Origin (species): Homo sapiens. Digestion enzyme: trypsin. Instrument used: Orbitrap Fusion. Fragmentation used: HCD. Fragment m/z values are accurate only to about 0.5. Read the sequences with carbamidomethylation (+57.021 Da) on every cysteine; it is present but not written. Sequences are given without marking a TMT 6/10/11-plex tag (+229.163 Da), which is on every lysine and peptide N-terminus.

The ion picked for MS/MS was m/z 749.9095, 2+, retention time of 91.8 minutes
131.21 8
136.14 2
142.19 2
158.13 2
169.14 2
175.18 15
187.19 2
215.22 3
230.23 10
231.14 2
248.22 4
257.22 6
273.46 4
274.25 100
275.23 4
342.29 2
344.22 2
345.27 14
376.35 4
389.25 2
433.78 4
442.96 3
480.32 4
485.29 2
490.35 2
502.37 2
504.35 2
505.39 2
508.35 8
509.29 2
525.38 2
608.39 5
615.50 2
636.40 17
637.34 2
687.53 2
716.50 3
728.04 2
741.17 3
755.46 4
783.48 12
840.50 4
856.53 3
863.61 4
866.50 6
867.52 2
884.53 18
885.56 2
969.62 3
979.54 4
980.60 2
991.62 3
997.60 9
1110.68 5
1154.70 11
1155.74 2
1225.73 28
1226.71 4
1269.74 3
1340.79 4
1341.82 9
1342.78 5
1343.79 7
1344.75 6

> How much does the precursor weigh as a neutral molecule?
By the relation M = (m/z − 1.00728) × 2, M is 1497.804 Da.

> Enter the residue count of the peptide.
It contains 10 residues.

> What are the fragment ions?
* 175.18 = y1
* 274.25 = y2
* 389.25 = y3
* 502.37 = y4
* 716.50 = y6
* 863.61 = y7
* 991.62 = y8
* 1154.70 = y9
* 345.27 = b1
* 508.35 = b2
* 636.40 = b3
* 783.48 = b4
* 884.53 = b5
* 997.60 = b6
* 1110.68 = b7
* 1225.73 = b8
* 158.13 = y1-NH3
* 257.22 = y2-NH3
* 490.35 = b2-H2O
* 866.50 = b5-H2O
* 979.54 = b6-H2O
* 480.32 = a2
* 608.39 = a3
* 755.46 = a4
* 856.53 = a5
* 969.62 = a6
* 741.17 = prec-H2O++
* 136.14 = imm Y
* 509.29 = b2 13C
* 637.34 = b3 13C
* 885.56 = b5 13C
* 1155.74 = y9 13C
* 1226.71 = b8 13C

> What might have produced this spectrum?
DYQFTILDVR
Confidence: 99%
Other possibilities: none

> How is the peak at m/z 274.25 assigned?
m/z 274.25 is due to y2, that is, the last 2 residues (VR), charge 1+.